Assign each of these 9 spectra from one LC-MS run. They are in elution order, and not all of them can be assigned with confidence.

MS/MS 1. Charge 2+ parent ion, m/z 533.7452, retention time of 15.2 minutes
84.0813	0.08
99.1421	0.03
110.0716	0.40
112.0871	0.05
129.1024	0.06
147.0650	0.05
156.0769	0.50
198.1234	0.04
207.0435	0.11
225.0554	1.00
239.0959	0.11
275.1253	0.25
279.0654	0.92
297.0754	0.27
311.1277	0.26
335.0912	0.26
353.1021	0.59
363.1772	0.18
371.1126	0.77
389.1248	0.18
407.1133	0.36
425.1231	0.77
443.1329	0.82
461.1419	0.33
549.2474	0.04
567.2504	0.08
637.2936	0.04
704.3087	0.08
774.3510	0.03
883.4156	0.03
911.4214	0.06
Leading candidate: unassigned

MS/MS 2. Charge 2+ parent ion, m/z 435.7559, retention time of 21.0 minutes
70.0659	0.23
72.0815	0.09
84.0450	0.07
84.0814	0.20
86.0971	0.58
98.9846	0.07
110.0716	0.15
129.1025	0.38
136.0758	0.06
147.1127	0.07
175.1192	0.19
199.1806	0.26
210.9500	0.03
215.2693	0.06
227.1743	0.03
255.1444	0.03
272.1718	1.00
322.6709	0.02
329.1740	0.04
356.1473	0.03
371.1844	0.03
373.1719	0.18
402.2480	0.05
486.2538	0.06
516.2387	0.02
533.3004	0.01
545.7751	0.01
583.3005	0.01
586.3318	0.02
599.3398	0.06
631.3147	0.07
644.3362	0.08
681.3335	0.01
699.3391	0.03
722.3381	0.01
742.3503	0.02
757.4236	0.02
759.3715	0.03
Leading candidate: IIKEDPR, 70%; something unlisted, 30%
Annotated peaks:
70.0659	0.23 = imm. P
72.0815	0.09 = ?
84.0450	0.07 = imm. E-H2O
84.0814	0.20 = imm. K-NH3
86.0971	0.58 = imm. L/I
98.9846	0.07 = ?
110.0716	0.15 = ?
129.1025	0.38 = ?
136.0758	0.06 = ?
147.1127	0.07 = ?
175.1192	0.19 = y1
199.1806	0.26 = a2
210.9500	0.03 = ?
215.2693	0.06 = ?
227.1743	0.03 = b2
255.1444	0.03 = y2-NH3
272.1718	1.00 = y2
322.6709	0.02 = y5++
329.1740	0.04 = ?
356.1473	0.03 = ?
371.1844	0.03 = ?
373.1719	0.18 = KED internal
402.2480	0.05 = ?
486.2538	0.06 = IKED internal
516.2387	0.02 = y4
533.3004	0.01 = ?
545.7751	0.01 = ?
583.3005	0.01 = ?
586.3318	0.02 = ?
599.3398	0.06 = b5
631.3147	0.07 = ?
644.3362	0.08 = y5
681.3335	0.01 = ?
699.3391	0.03 = ?
722.3381	0.01 = ?
742.3503	0.02 = ?
757.4236	0.02 = y6
759.3715	0.03 = ?

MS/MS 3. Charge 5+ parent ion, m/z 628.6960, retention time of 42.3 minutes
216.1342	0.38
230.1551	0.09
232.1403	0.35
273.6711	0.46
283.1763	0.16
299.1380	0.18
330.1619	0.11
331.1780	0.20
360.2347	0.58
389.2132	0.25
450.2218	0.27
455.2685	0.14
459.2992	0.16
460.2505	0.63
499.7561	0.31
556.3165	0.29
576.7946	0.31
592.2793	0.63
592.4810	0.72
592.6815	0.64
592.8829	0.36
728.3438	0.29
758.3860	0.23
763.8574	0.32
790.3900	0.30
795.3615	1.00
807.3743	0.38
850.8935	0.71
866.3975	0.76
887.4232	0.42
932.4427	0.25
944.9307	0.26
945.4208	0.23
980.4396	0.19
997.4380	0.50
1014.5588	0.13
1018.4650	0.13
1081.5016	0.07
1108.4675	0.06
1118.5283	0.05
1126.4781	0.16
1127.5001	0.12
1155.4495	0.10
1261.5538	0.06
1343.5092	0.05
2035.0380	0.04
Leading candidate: none found

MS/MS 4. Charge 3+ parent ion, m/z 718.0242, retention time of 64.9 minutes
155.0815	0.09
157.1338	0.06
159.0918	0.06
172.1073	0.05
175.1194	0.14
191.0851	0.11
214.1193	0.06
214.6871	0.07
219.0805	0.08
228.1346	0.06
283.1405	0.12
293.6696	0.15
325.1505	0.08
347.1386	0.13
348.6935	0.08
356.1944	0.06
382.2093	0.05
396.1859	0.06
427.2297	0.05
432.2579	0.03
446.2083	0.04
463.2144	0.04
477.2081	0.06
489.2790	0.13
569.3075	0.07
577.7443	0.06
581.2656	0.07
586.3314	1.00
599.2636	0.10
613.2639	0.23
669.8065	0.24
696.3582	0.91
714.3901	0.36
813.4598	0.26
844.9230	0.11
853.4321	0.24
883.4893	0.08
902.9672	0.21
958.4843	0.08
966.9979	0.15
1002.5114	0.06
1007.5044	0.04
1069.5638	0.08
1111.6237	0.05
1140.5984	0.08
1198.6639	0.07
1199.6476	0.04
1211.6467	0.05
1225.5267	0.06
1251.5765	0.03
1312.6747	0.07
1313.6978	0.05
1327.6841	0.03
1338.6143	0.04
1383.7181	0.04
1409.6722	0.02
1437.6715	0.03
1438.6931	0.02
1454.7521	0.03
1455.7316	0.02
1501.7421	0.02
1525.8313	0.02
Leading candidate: unidentified

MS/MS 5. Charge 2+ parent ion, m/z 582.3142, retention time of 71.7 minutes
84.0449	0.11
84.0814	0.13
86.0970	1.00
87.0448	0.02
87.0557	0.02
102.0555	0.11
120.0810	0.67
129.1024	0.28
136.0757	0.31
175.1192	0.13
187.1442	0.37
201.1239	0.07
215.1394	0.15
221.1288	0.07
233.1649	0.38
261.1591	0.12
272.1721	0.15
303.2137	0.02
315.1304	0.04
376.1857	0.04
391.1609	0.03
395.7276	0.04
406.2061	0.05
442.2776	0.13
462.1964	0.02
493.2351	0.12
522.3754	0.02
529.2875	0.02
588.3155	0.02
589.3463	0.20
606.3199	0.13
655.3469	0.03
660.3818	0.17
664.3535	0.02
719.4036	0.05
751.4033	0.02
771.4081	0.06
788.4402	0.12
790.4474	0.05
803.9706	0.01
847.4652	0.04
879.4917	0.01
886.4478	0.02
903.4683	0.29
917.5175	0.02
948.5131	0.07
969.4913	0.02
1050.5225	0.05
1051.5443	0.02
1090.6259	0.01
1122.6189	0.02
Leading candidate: LFDQAFGVPR(me), 99%
Annotated peaks:
84.0449	0.11 = imm. Q-NH3
84.0814	0.13 = ?
86.0970	1.00 = imm. L/I
87.0448	0.02 = ?
87.0557	0.02 = ?
102.0555	0.11 = ?
120.0810	0.67 = imm. F
129.1024	0.28 = ?
136.0757	0.31 = ?
175.1192	0.13 = ?
187.1442	0.37 = ?
201.1239	0.07 = ?
215.1394	0.15 = ?
221.1288	0.07 = ?
233.1649	0.38 = a2
261.1591	0.12 = b2
272.1721	0.15 = ?
303.2137	0.02 = ?
315.1304	0.04 = DQA internal
376.1857	0.04 = b3
391.1609	0.03 = FDQ internal
395.7276	0.04 = ?
406.2061	0.05 = ?
442.2776	0.13 = y4
462.1964	0.02 = FDQA internal
493.2351	0.12 = ?
522.3754	0.02 = ?
529.2875	0.02 = ?
588.3155	0.02 = ?
589.3463	0.20 = y5
606.3199	0.13 = ?
655.3469	0.03 = ?
660.3818	0.17 = y6
664.3535	0.02 = ?
719.4036	0.05 = ?
751.4033	0.02 = ?
771.4081	0.06 = y7-NH3
788.4402	0.12 = y7
790.4474	0.05 = ?
803.9706	0.01 = ?
847.4652	0.04 = ?
879.4917	0.01 = ?
886.4478	0.02 = y8-NH3
903.4683	0.29 = y8
917.5175	0.02 = ?
948.5131	0.07 = ?
969.4913	0.02 = ?
1050.5225	0.05 = ?
1051.5443	0.02 = ?
1090.6259	0.01 = ?
1122.6189	0.02 = ?

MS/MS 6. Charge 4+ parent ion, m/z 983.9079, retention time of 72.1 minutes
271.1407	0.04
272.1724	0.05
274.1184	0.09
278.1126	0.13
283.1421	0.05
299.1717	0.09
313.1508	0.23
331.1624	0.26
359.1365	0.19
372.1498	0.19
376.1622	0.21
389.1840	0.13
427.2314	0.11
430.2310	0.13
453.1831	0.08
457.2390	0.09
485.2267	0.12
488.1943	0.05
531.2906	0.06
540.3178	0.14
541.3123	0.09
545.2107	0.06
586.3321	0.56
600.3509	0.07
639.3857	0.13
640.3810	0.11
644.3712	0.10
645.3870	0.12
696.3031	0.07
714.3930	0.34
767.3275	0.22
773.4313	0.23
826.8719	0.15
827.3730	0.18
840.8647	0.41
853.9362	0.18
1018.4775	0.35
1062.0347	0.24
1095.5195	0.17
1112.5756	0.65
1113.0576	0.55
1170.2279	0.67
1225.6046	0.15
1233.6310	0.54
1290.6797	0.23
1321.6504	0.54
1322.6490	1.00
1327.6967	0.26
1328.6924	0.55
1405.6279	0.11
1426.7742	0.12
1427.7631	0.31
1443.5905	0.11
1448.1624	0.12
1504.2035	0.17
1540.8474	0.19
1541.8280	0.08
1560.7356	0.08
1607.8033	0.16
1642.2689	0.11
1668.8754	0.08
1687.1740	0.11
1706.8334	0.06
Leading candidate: SGGGGHGGSR(me)GFGGGGYGGFYNSDGYGGNYNSQGVDWWGN, 60%; something unlisted, 40%
Annotated peaks:
271.1407	0.04 = ?
272.1724	0.05 = ?
274.1184	0.09 = ?
278.1126	0.13 = ?
283.1421	0.05 = ?
299.1717	0.09 = ?
313.1508	0.23 = ?
331.1624	0.26 = ?
359.1365	0.19 = y3-NH3
372.1498	0.19 = ?
376.1622	0.21 = y3
389.1840	0.13 = ?
427.2314	0.11 = ?
430.2310	0.13 = ?
453.1831	0.08 = b6
457.2390	0.09 = ?
485.2267	0.12 = ?
488.1943	0.05 = ?
531.2906	0.06 = ?
540.3178	0.14 = ?
541.3123	0.09 = ?
545.2107	0.06 = y4-NH3
586.3321	0.56 = ?
600.3509	0.07 = ?
639.3857	0.13 = ?
640.3810	0.11 = ?
644.3712	0.10 = ?
645.3870	0.12 = ?
696.3031	0.07 = ?
714.3930	0.34 = ?
767.3275	0.22 = b19++
773.4313	0.23 = ?
826.8719	0.15 = ?
827.3730	0.18 = ?
840.8647	0.41 = b20++
853.9362	0.18 = ?
1018.4775	0.35 = ?
1062.0347	0.24 = ?
1095.5195	0.17 = ?
1112.5756	0.65 = ?
1113.0576	0.55 = ?
1170.2279	0.67 = ?
1225.6046	0.15 = ?
1233.6310	0.54 = ?
1290.6797	0.23 = ?
1321.6504	0.54 = ?
1322.6490	1.00 = ?
1327.6967	0.26 = ?
1328.6924	0.55 = ?
1405.6279	0.11 = ?
1426.7742	0.12 = ?
1427.7631	0.31 = ?
1443.5905	0.11 = ?
1448.1624	0.12 = ?
1504.2035	0.17 = ?
1540.8474	0.19 = ?
1541.8280	0.08 = ?
1560.7356	0.08 = ?
1607.8033	0.16 = ?
1642.2689	0.11 = ?
1668.8754	0.08 = ?
1687.1740	0.11 = ?
1706.8334	0.06 = ?

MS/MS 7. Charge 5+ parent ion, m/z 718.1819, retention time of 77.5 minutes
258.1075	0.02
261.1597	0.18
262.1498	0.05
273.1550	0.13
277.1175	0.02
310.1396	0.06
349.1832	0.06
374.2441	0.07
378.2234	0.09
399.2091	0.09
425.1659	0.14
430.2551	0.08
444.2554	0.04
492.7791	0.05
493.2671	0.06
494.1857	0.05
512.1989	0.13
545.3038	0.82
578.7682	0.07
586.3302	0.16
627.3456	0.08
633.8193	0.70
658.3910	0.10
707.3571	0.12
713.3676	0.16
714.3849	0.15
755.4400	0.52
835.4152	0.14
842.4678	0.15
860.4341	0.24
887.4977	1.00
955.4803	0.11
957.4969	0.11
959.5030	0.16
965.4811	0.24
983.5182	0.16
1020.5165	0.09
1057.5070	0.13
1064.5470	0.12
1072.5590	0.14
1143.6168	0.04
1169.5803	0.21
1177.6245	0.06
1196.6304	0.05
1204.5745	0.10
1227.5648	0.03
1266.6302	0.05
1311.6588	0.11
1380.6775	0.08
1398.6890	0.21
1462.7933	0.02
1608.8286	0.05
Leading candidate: IFEEKTQHLQELFSKVPFNQALVFSNLHSR, 60%; something unlisted, 40%
Annotated peaks:
258.1075	0.02 = ?
261.1597	0.18 = b2
262.1498	0.05 = y2
273.1550	0.13 = ?
277.1175	0.02 = ?
310.1396	0.06 = ?
349.1832	0.06 = ?
374.2441	0.07 = ?
378.2234	0.09 = ?
399.2091	0.09 = y3
425.1659	0.14 = ?
430.2551	0.08 = ?
444.2554	0.04 = ?
492.7791	0.05 = ?
493.2671	0.06 = ?
494.1857	0.05 = ?
512.1989	0.13 = ?
545.3038	0.82 = ?
578.7682	0.07 = ?
586.3302	0.16 = ?
627.3456	0.08 = y11-H2O++
633.8193	0.70 = ?
658.3910	0.10 = ?
707.3571	0.12 = ?
713.3676	0.16 = y6
714.3849	0.15 = ?
755.4400	0.52 = ?
835.4152	0.14 = ?
842.4678	0.15 = ?
860.4341	0.24 = y7
887.4977	1.00 = ?
955.4803	0.11 = ?
957.4969	0.11 = ?
959.5030	0.16 = y8
965.4811	0.24 = ?
983.5182	0.16 = ?
1020.5165	0.09 = ?
1057.5070	0.13 = ?
1064.5470	0.12 = ?
1072.5590	0.14 = ?
1143.6168	0.04 = y10
1169.5803	0.21 = ?
1177.6245	0.06 = ?
1196.6304	0.05 = ?
1204.5745	0.10 = ?
1227.5648	0.03 = ?
1266.6302	0.05 = ?
1311.6588	0.11 = ?
1380.6775	0.08 = ?
1398.6890	0.21 = ?
1462.7933	0.02 = ?
1608.8286	0.05 = ?
Probably co-isolated: IDELRLFPPDDSPLPVSSR, 3+, precursor 718.38. Ions: y3 349.18, y5 545.30, y6 658.39, y7 755.44, y8 842.47, b7 887.50, y9 957.50, y11 1169.58, b10 1196.63, y12 1266.63, b11 1311.66, b12 1398.69, b14 1608.83

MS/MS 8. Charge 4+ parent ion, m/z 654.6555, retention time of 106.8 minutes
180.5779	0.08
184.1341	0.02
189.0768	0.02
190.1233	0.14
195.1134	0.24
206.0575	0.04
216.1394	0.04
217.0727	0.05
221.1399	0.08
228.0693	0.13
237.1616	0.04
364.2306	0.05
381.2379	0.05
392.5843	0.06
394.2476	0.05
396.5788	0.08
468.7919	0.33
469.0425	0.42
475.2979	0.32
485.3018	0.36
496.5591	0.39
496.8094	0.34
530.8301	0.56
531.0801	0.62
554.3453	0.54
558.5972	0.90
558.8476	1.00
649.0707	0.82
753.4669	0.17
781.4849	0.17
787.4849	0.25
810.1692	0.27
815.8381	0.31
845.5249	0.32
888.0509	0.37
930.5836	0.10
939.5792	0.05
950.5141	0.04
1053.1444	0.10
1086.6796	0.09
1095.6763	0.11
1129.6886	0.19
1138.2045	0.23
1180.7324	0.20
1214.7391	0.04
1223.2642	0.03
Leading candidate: no confident match

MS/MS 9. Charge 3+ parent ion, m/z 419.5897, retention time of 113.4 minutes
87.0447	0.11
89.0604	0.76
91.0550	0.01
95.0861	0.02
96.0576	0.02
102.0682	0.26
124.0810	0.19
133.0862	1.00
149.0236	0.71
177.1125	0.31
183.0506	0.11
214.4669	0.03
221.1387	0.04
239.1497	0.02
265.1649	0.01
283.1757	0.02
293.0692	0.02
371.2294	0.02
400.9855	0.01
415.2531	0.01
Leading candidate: not identified

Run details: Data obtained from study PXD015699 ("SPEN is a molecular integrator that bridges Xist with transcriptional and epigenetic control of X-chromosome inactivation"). Organism of origin: Mus musculus. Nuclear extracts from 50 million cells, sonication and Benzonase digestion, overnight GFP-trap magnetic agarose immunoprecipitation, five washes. Conditions of this sample: material: nuclear extract; extract: GFP-trap immunoprecipitate. The protease here was trypsin. Setup: Q Exactive HF-X, HCD.